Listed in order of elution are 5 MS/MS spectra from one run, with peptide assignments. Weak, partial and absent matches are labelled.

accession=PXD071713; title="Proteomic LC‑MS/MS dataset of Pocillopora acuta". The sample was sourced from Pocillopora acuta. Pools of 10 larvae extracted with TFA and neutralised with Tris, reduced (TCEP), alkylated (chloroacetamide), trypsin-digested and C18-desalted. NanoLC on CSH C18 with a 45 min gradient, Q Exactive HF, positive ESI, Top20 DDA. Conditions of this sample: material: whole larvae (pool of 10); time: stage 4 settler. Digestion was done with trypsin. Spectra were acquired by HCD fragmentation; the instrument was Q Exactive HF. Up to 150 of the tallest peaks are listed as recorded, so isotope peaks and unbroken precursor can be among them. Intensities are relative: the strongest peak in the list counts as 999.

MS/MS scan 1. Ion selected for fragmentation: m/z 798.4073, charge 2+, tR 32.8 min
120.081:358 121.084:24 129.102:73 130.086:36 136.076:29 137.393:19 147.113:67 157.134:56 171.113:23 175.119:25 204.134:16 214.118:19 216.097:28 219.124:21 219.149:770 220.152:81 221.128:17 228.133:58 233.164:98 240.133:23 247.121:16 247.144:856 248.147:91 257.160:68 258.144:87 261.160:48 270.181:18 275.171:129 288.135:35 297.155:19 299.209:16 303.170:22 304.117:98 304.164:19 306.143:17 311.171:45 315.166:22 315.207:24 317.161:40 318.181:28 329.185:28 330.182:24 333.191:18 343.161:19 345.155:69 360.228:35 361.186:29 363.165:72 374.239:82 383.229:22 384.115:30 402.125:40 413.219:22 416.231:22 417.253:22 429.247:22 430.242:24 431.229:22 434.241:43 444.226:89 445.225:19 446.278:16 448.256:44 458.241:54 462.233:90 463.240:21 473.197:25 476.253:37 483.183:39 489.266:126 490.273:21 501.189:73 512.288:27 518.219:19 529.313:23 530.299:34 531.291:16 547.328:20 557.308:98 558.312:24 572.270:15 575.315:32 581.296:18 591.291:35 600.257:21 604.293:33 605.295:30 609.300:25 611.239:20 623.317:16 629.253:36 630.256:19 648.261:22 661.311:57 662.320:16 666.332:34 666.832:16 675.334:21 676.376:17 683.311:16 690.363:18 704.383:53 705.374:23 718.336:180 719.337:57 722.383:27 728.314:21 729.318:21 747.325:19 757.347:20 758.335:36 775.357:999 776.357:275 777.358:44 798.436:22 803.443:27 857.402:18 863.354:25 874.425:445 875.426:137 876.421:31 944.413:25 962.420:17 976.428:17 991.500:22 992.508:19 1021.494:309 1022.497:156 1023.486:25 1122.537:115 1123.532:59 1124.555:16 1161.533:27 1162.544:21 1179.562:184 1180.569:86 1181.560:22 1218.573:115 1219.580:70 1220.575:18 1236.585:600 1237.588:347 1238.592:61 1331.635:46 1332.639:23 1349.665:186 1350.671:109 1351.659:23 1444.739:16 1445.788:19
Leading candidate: no peptide assigned

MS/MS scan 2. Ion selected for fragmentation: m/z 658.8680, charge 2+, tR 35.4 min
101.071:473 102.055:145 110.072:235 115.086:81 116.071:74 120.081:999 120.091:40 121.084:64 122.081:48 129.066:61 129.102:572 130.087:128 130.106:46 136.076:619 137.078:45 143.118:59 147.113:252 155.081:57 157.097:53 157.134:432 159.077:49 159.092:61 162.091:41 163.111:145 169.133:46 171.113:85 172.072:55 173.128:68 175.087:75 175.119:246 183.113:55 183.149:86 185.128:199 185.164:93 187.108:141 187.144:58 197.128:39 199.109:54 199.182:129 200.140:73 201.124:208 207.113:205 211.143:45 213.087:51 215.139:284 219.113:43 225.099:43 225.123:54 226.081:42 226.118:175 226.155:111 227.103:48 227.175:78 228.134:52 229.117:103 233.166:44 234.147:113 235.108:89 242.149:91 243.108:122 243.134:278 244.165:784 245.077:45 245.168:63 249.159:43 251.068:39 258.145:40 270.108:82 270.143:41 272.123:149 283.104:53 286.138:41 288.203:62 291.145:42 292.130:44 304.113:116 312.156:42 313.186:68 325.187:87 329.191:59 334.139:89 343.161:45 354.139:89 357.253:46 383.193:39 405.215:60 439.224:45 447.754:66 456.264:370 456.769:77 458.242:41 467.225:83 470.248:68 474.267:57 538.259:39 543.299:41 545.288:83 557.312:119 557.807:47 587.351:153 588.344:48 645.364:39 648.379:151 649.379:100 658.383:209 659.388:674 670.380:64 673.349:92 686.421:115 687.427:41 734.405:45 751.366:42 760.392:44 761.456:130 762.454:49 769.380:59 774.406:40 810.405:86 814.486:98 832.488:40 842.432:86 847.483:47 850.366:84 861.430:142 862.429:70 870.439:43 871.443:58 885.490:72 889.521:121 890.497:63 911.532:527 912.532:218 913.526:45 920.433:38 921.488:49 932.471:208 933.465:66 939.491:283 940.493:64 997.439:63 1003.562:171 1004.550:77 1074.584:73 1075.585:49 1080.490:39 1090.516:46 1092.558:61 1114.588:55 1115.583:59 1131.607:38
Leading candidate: ELYPQVLEVAR
Confidence: highly likely
Competing matches: none in contention
Precursor error: +6.0 ppm | Cleavages seen: 7 of 10 | Order not fixed by the main ion series: E1-L2, E8-A10
Explained peaks: {"136.076": "imm(Y)", "911.532": "y8+", "101.071": "imm(Q)", "456.264": "y8++", "215.139": "a2+", "243.134": "b2+", "175.119": "y1+", "912.532": "y8+ M+1", "587.351": "y5+", "102.055": "a1+", "686.421": "y6+", "814.486": "y7+", "325.187": "int PQV", "456.769": "y8++ M+1", "1074.584": "y9+", "447.754": "y8-NH3++", "474.267": "y4+", "225.123": "b2-H2O+", "1075.585": "y9+ M+1", "137.078": "imm(Y) M+1", "687.427": "y6+ M+1"}
Probable second peptide in the scan: ALQNGALGSFIPK (2+), giving y1+ 147.113, b2+ 185.128, y2+ 244.165, b3+ 313.186, y7+ 761.456, y8+ 832.488, y10+ 1003.562

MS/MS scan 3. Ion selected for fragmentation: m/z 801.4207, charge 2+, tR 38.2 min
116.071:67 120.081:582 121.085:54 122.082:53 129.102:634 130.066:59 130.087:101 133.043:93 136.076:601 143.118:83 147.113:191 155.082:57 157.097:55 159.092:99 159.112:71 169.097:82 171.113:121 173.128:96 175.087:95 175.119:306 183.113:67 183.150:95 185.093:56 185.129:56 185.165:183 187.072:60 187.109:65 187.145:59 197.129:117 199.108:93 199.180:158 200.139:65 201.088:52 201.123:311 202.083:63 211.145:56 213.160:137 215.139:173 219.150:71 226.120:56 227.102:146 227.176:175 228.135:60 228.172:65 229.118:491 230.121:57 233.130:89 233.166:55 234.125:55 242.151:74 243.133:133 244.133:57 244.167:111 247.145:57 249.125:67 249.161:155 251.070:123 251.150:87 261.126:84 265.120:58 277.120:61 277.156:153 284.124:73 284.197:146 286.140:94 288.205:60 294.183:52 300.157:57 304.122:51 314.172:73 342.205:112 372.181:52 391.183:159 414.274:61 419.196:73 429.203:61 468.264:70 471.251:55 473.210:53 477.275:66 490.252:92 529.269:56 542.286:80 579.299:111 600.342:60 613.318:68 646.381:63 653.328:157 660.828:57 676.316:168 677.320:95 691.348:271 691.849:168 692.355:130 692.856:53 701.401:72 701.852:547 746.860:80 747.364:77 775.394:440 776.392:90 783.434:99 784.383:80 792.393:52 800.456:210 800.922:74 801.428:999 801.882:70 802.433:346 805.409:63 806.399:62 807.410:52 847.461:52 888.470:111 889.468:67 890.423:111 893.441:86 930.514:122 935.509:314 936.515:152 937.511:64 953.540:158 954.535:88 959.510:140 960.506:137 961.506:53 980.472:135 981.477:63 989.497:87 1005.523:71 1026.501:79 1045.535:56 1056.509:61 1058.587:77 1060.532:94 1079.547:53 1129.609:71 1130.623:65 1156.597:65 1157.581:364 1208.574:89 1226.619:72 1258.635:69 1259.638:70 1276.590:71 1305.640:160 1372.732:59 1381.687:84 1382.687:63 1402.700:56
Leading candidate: YLVFVSSGGPTAEFK
Confidence: more likely than not
Competing matches: none in contention
Explained peaks: {"129.102": "y1-H2O+", "136.076": "imm(Y)", "120.081": "imm(F)", "147.113": "y1+", "249.161": "a2+", "277.156": "b2+", "980.472": "y10+", "130.087": "y1-NH3+", "989.497": "b10-H2O+", "893.441": "y9+", "1226.619": "y12+", "981.477": "y10+ M+1", "806.399": "y8+", "121.085": "imm(F) M+1", "1079.547": "y11+", "294.183": "y2+"}

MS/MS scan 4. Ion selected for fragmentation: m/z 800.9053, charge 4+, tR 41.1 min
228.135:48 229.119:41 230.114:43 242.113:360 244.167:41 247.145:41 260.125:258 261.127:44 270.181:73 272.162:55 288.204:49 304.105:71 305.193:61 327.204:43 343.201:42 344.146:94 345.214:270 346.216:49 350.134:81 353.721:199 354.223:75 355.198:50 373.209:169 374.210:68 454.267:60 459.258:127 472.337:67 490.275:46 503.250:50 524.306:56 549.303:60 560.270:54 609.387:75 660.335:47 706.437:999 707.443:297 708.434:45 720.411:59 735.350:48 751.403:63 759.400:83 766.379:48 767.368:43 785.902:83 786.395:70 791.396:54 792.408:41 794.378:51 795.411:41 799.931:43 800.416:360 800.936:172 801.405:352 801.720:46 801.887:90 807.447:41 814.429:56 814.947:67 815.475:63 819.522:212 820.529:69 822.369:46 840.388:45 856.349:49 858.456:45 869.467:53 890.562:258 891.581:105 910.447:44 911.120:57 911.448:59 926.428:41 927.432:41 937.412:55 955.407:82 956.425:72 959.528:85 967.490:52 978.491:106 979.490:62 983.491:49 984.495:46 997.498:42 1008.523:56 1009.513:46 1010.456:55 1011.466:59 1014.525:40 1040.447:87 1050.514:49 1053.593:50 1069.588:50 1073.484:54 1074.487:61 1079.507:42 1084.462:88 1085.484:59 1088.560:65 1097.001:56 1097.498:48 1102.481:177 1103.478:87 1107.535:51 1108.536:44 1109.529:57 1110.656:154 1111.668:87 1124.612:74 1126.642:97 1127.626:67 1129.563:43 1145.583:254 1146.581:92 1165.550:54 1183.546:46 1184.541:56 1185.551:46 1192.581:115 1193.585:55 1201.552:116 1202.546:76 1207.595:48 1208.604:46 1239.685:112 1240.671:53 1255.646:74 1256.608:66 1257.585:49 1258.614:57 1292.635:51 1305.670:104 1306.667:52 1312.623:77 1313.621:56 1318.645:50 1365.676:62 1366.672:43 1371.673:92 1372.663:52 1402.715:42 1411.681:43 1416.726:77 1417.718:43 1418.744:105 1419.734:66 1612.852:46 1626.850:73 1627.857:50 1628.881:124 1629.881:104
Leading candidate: none found

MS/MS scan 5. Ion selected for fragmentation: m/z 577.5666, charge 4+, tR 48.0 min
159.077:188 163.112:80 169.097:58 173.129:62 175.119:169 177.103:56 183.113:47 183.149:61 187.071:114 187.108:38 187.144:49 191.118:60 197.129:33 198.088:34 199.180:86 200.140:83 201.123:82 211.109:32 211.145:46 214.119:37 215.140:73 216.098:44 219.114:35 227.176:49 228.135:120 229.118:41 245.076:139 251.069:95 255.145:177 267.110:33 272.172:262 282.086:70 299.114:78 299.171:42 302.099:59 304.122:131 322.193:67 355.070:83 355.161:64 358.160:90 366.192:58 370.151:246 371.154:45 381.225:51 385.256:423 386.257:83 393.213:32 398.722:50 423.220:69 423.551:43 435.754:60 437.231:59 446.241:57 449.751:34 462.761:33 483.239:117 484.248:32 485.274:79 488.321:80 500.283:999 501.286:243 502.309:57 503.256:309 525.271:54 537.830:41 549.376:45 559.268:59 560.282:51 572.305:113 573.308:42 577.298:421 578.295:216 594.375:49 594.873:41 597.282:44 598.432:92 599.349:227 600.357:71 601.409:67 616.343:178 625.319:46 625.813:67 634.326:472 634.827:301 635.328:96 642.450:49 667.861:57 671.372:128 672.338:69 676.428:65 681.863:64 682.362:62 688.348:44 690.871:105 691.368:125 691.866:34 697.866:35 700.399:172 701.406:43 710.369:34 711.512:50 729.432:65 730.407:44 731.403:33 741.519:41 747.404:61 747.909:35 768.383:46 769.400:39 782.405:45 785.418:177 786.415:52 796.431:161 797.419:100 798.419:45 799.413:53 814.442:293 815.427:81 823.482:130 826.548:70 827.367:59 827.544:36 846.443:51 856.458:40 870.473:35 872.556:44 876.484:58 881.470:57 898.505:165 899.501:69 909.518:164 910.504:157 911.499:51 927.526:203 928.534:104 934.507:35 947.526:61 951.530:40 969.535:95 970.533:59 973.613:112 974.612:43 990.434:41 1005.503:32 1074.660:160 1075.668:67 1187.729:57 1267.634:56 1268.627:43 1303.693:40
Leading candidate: GVPDAKGVVC(+57.02)LELANKEVPVGR
Confidence: less likely
Competing matches: GEVVQGFAILFLQAFSDVLPR picked at isotope +1 (less likely)
Explained peaks (first sequence): {"175.119": "y1+", "898.505": "y8+", "823.482": "b9+", "483.239": "b10-H2O++", "969.535": "y9+", "485.274": "y9++", "899.501": "y8+ M+1", "970.533": "y9+ M+1", "881.470": "y8-NH3+", "625.319": "b7+", "951.530": "y9-H2O+", "934.507": "y17++", "870.473": "y16++", "449.751": "y8++"}